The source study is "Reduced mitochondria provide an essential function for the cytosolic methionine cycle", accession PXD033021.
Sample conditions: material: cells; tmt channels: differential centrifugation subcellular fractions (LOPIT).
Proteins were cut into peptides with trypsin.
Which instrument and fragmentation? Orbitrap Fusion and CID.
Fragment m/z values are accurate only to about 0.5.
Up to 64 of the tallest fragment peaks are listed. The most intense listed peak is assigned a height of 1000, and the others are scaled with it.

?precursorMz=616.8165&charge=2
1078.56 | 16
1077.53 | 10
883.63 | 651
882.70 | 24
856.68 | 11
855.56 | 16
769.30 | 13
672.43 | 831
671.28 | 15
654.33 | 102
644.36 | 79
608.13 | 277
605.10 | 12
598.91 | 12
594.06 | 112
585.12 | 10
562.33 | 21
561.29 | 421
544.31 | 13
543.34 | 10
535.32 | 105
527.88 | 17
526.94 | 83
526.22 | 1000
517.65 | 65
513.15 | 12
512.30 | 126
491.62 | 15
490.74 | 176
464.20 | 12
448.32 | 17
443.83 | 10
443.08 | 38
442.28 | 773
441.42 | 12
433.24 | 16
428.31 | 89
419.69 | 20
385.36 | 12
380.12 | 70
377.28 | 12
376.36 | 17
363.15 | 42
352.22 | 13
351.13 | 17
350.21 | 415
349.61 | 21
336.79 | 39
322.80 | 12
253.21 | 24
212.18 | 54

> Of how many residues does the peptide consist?
The peptide has 9 residues.

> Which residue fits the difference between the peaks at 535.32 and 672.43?
Between the peaks lies a gap of 137.11, matching histidine (H), for which the residue mass is 137.06.

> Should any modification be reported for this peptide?
Yes, namely a TMT 6/10/11-plex tag on the N-terminus.

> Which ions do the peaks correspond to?
253.21 is y2; 350.21 is y3; 561.29 is y5; 349.61 is y6(2+); 535.32 is b3; 672.43 is b4; 336.79 is b4(2+); 883.63 is b6; 442.28 is b6(2+); 490.74 is b7(2+); 526.22 is b8(2+); 654.33 is b4-H2O; 644.36 is a4; 608.13 is parent-H2O(2+); 351.13 is y3 isotope; 562.33 is y5 isotope

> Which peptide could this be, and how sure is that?
1. [+229.1629]-FASHPNPAY 99%

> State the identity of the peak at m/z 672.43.
For m/z 672.43, the assignment is b4: the first 4 residues (FASH), charge 1+.

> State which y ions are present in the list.
y2, y3, y5 and y6.

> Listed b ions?
b3, b4, b6, b7 and b8.

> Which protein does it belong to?
40S ribosomal protein S3 (PAPYR_4798, A0ABQ8ULE9), residues 228 to 236.